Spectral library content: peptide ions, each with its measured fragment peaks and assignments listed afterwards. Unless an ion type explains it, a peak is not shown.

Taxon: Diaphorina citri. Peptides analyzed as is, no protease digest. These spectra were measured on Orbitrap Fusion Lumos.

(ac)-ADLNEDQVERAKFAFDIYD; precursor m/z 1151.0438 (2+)
102.055	216	imm E
114.056	171	b1
120.081	530	imm F
136.076	600	imm Y
200.141	158	internal-AK
201.124	456	internal-DL-CO
219.114	346	internal-FA
228.136	185	internal-LN
229.082	461	b2
229.120	249	internal-DL
244.092	388	internal-NE
263.104	188	internal-FD
297.108	519	y2
314.170	468	a3
334.140	496	internal-AFD
342.167	999	b3
343.163	424	internal-DLN
447.226	221	internal-AFDI
456.210	317	b4
481.209	348	internal-FAFD
585.252	426	b5
770.879	317	b13-H2O^2
779.881	362	b13^2
815.403	249	b14^2
927.420	156	b8
946.449	873	b16^2
1212.557	328	b10
1255.604	187	a11
1283.593	443	b11
1411.681	549	b12
1601.813	198	y13
Match confidence: 0.99

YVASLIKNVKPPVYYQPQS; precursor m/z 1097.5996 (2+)
136.075	206	imm Y
198.124	78	internal-QP-CO
216.098	92	y2-H2O
217.081	78	y2-NH3
226.118	503	internal-QP
234.108	137	y2
235.144	230	a2
242.185	48	internal-IK
263.138	228	b2
294.181	125	internal-PPV
313.150	71	y3-H2O
314.134	125	y3-NH3
331.160	999	y3
334.175	104	b3
385.246	40	internal-ASLI
403.196	135	b4-H2O
421.207	112	b4
441.208	113	y4-H2O
457.244	105	internal-PPVY
459.215	41	y4
470.307	61	internal-KNVK
506.296	71	a5
516.280	157	b5-H2O
534.292	163	b5
620.304	81	internal-PPVYY
629.367	47	b6-H2O
647.376	89	b6
651.316	40	internal-PVYYQ
748.367	272	internal-PPVYYQ
868.493	43	b15^2
871.503	48	b8-H2O
872.487	47	b8-NH3
889.512	153	b8
932.523	101	b16^2
960.593	40	a9
988.582	250	b9
1061.495	45	y9-NH3
1078.520	379	y9
1116.677	121	b10
1206.614	72	y10
1419.725	49	y12
1547.833	44	y13
Match confidence: 0.99